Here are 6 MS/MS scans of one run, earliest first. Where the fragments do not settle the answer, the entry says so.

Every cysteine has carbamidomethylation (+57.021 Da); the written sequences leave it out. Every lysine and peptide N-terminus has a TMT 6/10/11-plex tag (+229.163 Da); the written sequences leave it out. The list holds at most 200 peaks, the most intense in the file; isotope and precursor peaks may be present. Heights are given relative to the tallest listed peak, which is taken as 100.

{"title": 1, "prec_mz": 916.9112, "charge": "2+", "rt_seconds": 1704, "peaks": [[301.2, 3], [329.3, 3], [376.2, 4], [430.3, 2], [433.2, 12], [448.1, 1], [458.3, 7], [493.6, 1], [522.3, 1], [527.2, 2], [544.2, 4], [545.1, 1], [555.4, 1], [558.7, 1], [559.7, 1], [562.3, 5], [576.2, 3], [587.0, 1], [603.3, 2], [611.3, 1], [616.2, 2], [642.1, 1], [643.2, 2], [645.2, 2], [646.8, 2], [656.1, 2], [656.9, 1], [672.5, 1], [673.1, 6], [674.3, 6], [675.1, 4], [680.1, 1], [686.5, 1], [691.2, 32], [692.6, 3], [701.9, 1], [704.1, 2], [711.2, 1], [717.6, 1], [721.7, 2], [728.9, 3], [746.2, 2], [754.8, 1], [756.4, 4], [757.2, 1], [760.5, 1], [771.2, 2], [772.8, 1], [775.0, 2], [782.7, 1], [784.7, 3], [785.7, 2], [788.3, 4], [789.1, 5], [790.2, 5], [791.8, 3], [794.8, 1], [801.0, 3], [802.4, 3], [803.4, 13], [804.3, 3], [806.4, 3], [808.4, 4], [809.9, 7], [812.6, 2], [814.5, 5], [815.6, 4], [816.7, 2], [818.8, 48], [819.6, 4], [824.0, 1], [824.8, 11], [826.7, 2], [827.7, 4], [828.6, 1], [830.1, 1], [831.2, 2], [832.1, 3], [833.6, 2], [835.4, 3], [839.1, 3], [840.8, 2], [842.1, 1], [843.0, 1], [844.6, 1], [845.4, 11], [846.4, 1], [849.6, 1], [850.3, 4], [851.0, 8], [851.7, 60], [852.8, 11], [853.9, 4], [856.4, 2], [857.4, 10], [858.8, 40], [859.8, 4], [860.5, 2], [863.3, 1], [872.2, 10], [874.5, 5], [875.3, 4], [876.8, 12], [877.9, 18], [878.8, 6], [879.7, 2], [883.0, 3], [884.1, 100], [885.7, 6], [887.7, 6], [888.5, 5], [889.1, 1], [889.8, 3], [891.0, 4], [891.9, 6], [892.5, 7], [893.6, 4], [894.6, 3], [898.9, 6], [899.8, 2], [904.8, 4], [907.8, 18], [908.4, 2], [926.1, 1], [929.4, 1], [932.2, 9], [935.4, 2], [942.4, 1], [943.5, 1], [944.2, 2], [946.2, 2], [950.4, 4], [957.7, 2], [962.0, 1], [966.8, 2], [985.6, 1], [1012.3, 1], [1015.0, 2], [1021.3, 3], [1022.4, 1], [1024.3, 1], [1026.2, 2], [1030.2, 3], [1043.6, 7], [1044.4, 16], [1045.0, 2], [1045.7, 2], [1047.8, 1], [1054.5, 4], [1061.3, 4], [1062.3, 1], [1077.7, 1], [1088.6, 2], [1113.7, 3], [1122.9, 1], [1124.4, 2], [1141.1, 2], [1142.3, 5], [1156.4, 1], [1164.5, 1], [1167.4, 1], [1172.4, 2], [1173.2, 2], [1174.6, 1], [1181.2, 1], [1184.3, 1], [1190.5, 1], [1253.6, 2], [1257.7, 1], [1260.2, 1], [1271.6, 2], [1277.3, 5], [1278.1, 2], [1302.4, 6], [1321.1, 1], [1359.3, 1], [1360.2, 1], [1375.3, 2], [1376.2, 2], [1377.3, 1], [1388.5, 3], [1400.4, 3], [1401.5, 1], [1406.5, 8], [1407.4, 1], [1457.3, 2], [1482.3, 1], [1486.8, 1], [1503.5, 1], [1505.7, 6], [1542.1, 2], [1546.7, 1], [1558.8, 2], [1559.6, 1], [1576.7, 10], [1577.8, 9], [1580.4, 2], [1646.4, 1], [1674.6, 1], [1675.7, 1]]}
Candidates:
* VESEES[Phospho]GDEEGK | near certain
Mods: phosphorylation on S6 | Theoretical neutral mass: 1831.8130 Da
Identified fragments: 376.2: y1, 433.2: y2, 562.3: y3, 691.2: y4, 806.4: y5, 329.3: b1, 458.3: b2, 803.4: b5, 1400.4: b10, 788.3: y5-H2O, 845.4: y6-H2O, 932.2: y7-H3PO4, 1061.3: y8-H3PO4, 1406.5: y11-H3PO4, 872.2: b6-H3PO4, 1044.4: b8-H3PO4, 1124.4: b8-H2O, 1302.4: b10-H3PO4, 301.2: a1, 907.8: p-H2O++, 804.3: b5 M+1, 846.4: y6-H2O M+1, 1062.3: y8-H3PO4 M+1, 1401.5: b10 M+1, 1407.4: y11-H3PO4 M+1

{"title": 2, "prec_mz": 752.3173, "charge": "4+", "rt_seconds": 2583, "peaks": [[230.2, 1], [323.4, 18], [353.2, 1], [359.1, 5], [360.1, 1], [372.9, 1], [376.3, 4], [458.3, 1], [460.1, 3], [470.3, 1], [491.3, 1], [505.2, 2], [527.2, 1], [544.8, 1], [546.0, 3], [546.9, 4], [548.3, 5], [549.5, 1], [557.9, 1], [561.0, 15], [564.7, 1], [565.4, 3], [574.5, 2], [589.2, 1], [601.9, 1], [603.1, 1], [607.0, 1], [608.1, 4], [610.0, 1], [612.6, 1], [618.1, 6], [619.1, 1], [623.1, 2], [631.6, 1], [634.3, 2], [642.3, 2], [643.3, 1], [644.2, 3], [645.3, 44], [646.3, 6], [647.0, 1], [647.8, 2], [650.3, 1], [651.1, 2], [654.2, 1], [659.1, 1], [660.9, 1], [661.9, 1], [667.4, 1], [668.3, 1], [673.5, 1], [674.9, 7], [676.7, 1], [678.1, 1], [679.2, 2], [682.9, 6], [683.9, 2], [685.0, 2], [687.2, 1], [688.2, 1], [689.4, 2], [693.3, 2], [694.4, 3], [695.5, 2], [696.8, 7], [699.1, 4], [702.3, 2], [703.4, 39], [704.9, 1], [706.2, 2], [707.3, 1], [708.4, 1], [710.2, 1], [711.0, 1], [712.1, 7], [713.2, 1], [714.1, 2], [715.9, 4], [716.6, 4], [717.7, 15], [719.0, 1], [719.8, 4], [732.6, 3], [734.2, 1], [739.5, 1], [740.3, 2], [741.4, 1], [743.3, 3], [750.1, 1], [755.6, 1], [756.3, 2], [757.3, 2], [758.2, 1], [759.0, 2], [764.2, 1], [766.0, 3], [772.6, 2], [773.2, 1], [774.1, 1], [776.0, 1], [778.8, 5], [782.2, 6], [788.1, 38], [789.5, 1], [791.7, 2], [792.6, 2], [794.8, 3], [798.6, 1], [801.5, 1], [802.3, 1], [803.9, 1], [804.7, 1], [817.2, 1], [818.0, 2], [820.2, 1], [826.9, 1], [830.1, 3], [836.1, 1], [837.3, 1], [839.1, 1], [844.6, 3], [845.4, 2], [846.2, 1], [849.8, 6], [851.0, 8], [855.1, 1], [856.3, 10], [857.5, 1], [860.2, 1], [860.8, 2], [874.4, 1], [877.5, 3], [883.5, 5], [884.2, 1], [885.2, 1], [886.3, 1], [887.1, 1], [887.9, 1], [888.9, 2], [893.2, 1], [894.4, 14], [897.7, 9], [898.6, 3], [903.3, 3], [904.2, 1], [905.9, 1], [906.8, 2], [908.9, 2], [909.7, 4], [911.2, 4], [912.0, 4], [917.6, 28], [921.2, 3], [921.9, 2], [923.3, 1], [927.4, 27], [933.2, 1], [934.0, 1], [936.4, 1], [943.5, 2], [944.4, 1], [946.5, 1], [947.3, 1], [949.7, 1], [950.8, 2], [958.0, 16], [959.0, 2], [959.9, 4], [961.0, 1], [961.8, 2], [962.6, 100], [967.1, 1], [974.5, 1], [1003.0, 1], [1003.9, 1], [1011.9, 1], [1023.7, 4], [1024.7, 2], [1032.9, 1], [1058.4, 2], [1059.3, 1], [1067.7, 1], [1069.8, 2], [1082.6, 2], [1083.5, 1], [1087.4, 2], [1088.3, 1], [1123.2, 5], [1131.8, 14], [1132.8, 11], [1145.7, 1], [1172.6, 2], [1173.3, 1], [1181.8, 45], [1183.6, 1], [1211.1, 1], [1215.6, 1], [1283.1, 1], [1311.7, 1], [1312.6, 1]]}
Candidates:
* EEDEPEERS[Phospho]GDET[Phospho]PGSEVPGDK | very likely
* EEDEPEERS[Phospho]GDETPGS[Phospho]EVPGDK | long shot
* EEDEPEERSGDET[Phospho]PGS[Phospho]EVPGDK | long shot
Mods: phosphorylation on S9 and phosphorylation on T13 | Theoretical neutral mass: 3005.2470 Da
Identified fragments (first sequence): 376.3: y1, 548.3: y3, 645.3: y4, 323.4: y4++, 359.1: b1, 856.3: b12++, 1131.8: b17++, 1181.8: b18++, 897.7: b13-H3PO4++, 360.1: b1 M+1, 549.5: y3 M+1, 646.3: y4 M+1

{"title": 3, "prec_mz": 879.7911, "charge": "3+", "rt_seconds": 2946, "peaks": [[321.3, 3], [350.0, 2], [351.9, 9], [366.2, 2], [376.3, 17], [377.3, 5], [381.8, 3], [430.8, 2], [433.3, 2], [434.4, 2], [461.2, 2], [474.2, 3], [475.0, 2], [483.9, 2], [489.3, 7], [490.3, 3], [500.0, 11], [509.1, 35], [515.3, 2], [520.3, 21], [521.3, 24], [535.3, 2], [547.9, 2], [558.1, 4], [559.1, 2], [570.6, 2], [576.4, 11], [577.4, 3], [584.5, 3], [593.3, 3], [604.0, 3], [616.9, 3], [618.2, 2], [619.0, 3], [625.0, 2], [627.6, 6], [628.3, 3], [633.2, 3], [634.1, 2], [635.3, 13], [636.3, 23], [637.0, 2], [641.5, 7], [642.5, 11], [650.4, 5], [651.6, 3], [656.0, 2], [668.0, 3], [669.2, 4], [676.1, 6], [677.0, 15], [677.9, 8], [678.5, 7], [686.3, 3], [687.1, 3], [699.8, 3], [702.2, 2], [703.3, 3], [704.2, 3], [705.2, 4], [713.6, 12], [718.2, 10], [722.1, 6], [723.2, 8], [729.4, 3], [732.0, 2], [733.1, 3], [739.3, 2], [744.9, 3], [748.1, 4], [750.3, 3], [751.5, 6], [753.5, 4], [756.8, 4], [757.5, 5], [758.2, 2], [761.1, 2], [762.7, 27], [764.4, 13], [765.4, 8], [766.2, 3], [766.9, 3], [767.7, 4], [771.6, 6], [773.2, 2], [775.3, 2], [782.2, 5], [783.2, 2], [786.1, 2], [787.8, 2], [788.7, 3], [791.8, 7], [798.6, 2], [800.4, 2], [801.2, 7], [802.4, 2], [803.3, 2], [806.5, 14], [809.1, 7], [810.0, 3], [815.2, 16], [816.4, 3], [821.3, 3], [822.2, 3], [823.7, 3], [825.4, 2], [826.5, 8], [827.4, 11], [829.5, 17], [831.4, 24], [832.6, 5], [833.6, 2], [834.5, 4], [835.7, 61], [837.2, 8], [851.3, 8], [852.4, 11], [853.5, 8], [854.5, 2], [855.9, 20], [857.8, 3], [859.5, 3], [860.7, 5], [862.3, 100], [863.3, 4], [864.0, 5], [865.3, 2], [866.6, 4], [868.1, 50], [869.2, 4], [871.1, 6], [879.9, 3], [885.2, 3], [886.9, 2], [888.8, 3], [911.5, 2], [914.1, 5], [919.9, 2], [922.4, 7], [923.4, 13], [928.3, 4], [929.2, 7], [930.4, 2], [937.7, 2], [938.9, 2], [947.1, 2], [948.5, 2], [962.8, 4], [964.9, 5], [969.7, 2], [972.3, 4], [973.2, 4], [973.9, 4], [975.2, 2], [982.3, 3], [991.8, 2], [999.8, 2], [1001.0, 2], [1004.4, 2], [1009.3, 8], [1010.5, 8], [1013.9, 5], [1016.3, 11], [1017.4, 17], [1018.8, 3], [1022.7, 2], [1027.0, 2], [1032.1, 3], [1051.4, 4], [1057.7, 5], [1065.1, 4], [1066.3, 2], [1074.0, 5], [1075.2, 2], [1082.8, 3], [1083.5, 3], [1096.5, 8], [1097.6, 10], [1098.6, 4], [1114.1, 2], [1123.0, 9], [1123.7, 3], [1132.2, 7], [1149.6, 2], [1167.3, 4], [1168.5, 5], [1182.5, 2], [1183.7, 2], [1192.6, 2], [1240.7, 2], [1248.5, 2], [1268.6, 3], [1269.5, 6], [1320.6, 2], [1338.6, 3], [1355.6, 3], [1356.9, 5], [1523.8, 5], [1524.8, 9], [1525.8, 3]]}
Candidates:
* KDASSS[Phospho]PASTASSASSTSLK | likely
* KDASS[Phospho]SPASTASSASSTSLK | long shot
* KDAS[Phospho]SSPASTASSASSTSLK | long shot
Identified fragments (first sequence): 376.3: y1, 489.3: y2, 576.4: y3, 764.4: y5, 922.4: y7, 1268.6: y11, 635.3: y11++, 1355.6: y12, 351.9: b2++, 815.2: b12++, 1097.6: b6-NH3, 509.1: b6-H3PO4++, 636.3: b9-H3PO4++, 1017.4: y19-NH3++ or y19-H2O++, 1123.0: b19-NH3++ or b19-H2O++, 377.3: y1 M+1, 577.4: y3 M+1, 765.4: y5 M+1, 1098.6: b6-NH3 M+1

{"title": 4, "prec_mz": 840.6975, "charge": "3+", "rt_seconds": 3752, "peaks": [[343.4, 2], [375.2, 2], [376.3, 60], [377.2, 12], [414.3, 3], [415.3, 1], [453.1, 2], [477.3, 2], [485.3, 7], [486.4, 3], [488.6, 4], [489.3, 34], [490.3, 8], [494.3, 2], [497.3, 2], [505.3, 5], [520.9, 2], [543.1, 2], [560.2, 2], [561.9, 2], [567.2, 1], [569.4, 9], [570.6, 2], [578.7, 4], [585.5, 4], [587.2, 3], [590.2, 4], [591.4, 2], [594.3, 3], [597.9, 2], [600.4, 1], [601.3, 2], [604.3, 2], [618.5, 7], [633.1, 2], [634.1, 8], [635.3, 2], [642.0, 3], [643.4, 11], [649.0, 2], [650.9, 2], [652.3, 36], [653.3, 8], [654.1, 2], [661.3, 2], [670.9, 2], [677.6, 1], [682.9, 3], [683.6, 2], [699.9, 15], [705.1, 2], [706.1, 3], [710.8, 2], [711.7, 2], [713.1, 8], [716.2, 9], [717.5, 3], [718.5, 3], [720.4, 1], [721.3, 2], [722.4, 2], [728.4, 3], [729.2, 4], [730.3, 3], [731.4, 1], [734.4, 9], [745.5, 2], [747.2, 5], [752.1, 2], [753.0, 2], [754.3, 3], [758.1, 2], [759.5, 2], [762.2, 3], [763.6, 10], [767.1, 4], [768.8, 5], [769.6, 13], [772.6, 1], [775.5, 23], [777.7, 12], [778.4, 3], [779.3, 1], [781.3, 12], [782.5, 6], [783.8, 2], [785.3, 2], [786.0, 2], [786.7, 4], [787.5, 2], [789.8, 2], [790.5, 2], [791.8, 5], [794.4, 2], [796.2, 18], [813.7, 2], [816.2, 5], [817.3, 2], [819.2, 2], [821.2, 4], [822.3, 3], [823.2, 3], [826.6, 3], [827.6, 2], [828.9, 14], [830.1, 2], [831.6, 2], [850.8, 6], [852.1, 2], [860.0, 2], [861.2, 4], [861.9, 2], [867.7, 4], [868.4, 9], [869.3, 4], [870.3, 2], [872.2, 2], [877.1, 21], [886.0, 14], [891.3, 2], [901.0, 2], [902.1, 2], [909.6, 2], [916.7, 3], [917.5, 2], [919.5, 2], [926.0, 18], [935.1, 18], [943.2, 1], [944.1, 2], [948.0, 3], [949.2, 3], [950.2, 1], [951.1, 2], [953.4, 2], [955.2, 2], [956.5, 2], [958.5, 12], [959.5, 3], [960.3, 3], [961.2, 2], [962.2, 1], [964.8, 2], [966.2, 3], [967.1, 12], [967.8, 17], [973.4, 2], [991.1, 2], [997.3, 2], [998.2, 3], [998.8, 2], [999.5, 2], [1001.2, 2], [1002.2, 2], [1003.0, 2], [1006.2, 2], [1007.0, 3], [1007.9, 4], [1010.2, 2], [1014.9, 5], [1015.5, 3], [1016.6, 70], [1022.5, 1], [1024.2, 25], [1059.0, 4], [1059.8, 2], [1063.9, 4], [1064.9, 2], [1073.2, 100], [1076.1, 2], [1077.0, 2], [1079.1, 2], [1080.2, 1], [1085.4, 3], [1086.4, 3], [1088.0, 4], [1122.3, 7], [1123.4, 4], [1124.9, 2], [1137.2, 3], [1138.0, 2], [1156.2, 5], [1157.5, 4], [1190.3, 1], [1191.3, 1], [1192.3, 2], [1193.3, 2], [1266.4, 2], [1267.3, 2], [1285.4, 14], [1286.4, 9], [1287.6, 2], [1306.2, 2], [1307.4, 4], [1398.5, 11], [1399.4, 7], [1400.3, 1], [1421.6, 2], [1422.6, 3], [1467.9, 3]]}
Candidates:
* DNQES[Phospho]SDAELS[Phospho]SSEYIK | toss-up
* DNQESS[Phospho]DAELS[Phospho]SSEYIK | long shot
* DNQES[Phospho]SDAELSS[Phospho]SEYIK | long shot
* DNQESS[Phospho]DAELSS[Phospho]SEYIK | long shot
Identified fragments (first sequence): 376.3: y1, 489.3: y2, 652.3: y3, 781.3: y4, 868.4: y5, 587.2: b3, 716.2: b4, 1085.4: b7, 1285.4: b9, 643.4: b9++, 1398.5: b10, 699.9: b10++, 935.1: b14++, 1016.6: b15++, 1073.2: b16++, 569.4: y8-H3PO4++, 958.5: y14-H2O++, 785.3: b5-H3PO4, 734.4: b11-H3PO4++, 777.7: b12-H3PO4++, 886.0: b14-H3PO4++, 926.0: b14-H2O++, 1024.2: b16-H3PO4++, 634.1: b9-H2O++ or y9-H3PO4++, 967.1: y14++ or b15-H3PO4++, 377.2: y1 M+1, 490.3: y2 M+1, 653.3: y3 M+1, 782.5: y4 M+1, 869.3: y5 M+1, 1086.4: b7 M+1, 1286.4: b9 M+1, 1399.4: b10 M+1

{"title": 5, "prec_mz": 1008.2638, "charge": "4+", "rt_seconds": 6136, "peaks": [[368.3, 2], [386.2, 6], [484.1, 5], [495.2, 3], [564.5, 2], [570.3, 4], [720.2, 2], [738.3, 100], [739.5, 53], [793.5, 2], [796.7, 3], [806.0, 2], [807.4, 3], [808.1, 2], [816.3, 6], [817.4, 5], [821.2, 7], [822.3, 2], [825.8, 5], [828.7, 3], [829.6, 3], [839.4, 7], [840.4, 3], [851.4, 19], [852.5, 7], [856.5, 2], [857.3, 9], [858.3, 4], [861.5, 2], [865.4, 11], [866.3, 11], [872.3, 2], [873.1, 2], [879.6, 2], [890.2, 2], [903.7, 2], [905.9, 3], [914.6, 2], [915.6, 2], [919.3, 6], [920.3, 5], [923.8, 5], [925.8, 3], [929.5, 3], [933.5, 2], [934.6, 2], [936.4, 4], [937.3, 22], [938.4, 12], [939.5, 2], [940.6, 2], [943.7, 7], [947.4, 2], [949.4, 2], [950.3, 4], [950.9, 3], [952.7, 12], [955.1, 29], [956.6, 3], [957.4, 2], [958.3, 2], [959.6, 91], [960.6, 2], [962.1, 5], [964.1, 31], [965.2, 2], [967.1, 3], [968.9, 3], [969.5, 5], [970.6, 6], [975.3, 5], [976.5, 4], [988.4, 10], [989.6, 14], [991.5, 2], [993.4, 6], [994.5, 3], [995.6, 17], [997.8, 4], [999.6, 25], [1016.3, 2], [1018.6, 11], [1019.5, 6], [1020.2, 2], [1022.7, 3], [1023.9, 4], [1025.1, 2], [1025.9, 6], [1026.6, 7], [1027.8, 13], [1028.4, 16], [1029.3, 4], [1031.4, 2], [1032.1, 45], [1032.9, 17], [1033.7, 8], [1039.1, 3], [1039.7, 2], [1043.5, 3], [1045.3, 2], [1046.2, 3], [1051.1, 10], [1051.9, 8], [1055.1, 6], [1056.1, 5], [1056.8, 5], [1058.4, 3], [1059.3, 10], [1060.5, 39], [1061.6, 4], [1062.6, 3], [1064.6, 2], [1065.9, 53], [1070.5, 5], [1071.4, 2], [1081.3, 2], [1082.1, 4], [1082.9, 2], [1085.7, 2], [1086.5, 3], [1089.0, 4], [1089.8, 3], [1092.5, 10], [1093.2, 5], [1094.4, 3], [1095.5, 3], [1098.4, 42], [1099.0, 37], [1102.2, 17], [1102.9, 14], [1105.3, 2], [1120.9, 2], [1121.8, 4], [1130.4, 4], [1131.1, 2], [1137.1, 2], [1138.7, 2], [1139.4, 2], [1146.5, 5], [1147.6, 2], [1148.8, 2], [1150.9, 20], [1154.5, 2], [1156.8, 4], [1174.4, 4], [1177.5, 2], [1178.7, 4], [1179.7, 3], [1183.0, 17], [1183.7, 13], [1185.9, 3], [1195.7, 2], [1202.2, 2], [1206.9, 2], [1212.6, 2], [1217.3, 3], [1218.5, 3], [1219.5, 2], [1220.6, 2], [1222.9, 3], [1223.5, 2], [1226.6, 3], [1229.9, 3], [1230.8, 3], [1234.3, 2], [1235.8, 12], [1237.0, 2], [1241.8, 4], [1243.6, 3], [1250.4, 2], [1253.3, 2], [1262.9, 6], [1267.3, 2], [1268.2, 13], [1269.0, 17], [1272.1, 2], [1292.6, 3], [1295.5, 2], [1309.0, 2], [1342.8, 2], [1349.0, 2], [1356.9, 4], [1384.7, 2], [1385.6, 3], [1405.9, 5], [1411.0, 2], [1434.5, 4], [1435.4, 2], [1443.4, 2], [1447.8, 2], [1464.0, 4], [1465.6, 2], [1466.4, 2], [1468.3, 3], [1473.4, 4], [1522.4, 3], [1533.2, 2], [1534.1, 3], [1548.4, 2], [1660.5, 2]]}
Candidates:
* SS[Phospho]PQLDPLRKS[Phospho]PTMEQAVQTASAHLPAPAAVGR | toss-up
* S[Phospho]SPQLDPLRKS[Phospho]PTMEQAVQTASAHLPAPAAVGR | long shot
* SS[Phospho]PQLDPLRKSPTMEQAVQT[Phospho]ASAHLPAPAAVGR | long shot
Identified fragments (first sequence): 570.3: y6, 738.3: y8, 851.4: y9, 988.4: y10, 1059.3: y11, 1146.5: y12, 1102.2: y22++, 1032.1: y27+++, 1183.0: y31+++, 484.1: b2, 937.3: b6, 1060.5: b24+++, 1098.4: b25+++, 386.2: b2-H3PO4, 839.4: b6-H3PO4, 936.4: b7-H3PO4, 865.4: b11-H3PO4++, 739.5: y8 M+1, 840.4: b6-H3PO4 M+1, 852.5: y9 M+1, 938.4: b6 M+1

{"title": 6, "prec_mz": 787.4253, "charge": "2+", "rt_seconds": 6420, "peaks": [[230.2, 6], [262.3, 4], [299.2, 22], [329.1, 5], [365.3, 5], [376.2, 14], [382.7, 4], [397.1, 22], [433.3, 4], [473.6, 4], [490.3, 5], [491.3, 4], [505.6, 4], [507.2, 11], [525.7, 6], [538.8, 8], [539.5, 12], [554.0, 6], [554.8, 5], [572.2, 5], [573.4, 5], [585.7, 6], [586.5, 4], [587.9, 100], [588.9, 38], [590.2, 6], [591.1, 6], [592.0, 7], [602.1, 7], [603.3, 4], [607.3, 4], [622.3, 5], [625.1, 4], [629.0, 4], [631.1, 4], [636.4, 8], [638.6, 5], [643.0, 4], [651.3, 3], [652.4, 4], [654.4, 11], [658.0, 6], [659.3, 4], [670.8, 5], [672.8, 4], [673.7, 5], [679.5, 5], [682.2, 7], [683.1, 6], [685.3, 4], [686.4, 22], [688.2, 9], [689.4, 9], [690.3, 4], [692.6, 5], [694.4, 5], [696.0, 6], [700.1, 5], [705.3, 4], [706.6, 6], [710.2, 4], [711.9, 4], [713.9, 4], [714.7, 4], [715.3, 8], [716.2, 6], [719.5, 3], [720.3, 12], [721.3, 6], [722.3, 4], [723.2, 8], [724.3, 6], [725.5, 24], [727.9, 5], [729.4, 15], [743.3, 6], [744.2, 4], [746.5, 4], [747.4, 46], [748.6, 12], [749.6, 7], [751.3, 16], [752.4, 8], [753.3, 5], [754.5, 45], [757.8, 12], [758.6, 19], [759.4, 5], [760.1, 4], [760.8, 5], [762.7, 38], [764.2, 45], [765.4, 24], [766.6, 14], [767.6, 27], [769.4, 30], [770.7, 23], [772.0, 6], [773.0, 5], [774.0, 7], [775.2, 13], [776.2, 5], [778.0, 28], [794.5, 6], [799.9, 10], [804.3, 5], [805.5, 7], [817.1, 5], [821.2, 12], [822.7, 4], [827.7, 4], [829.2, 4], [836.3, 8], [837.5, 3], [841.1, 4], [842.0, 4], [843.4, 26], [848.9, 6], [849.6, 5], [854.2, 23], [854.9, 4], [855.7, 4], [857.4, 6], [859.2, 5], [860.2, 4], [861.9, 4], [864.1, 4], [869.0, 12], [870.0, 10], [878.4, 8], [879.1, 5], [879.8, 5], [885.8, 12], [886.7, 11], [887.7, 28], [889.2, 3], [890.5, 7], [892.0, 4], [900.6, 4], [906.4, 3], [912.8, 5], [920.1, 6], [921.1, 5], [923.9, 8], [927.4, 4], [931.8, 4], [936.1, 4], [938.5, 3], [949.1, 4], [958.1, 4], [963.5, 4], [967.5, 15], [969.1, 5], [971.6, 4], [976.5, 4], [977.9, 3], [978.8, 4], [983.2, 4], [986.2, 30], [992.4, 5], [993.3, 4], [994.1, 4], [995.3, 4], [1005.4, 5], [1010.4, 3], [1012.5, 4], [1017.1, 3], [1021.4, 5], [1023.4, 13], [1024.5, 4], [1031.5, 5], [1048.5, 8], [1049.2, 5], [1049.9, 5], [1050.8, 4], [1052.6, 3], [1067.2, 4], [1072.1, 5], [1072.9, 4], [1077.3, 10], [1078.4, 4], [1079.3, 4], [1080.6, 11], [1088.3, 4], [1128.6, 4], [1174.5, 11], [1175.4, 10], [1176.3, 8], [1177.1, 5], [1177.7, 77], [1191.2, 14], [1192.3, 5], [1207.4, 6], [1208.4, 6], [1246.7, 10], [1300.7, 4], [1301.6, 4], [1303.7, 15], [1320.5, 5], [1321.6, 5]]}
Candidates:
* S[Phospho]PIIEAFMK | near certain
Mods: phosphorylation on S1 | Theoretical neutral mass: 1572.8392 Da
Identified fragments: 376.2: y1, 507.2: y2, 654.4: y3, 725.5: y4, 854.2: y5, 967.5: y6, 1080.6: y7, 1177.7: y8, 397.1: b1, 607.3: b3, 720.3: b4, 636.4: y3-H2O, 836.3: y5-H2O, 622.3: b4-H3PO4, 751.3: b5-H3PO4, 721.3: b4 M+1, 752.4: b5-H3PO4 M+1

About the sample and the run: Species: Homo sapiens. The study examines how short (3 h) amino acid withdrawal remodels the phosphoproteome of cytosolic and nuclear fractions of HEK293T cells. Fractionated samples from fed and starved cells were combined by TMT labelling, enriched for phosphopeptides and split into high-pH fractions. The sample: strain: HEK293T; material: cells; extract: phosphopeptide enrichment (Fe-NTA); fraction: 1. Protease used: trypsin. Fragmentation: CID; instrument: Orbitrap Fusion Lumos. Expect fragment mass errors of up to 0.5 m/z.